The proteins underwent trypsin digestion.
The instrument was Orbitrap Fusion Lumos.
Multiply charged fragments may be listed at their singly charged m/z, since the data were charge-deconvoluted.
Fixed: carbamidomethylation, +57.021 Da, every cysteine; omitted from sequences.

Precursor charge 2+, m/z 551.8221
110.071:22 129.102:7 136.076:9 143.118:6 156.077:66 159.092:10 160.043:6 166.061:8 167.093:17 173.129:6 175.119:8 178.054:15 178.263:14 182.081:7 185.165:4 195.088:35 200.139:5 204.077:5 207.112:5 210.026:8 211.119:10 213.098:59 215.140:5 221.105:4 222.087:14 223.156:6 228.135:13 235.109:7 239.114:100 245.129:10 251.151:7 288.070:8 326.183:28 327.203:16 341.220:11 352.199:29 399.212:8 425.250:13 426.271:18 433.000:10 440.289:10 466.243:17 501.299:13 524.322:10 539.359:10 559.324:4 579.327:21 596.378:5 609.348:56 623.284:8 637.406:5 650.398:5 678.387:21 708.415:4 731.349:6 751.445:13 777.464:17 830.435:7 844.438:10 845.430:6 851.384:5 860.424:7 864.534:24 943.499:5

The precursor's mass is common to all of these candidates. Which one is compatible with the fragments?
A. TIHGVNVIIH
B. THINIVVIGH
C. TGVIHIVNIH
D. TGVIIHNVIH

Chosen: B (THINIVVIGH). Tally of matched b and y ions: 5 for A, 15 for B, 2 for C and 2 for D.

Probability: 99%
Marked peaks:
mz,ion
110.071,imm(H)
156.077,y1+
195.088,y2-H2O+
200.139,internal IN-CO
211.119,a2+
213.098,y2+
221.105,b2-H2O+
223.156,internal HI-CO
228.135,internal IN
239.114,b2+
251.151,internal HI
326.183,y3+
327.203,internal NIV
341.220,internal INI
352.199,b3+
425.250,y4+
426.271,internal NIVV
440.289,internal INIV
466.243,b4+
501.299,y9++
524.322,y5+
579.327,b5+
637.406,y6+
650.398,a6+
678.387,b6+
751.445,y7+
777.464,b7+
864.534,y8+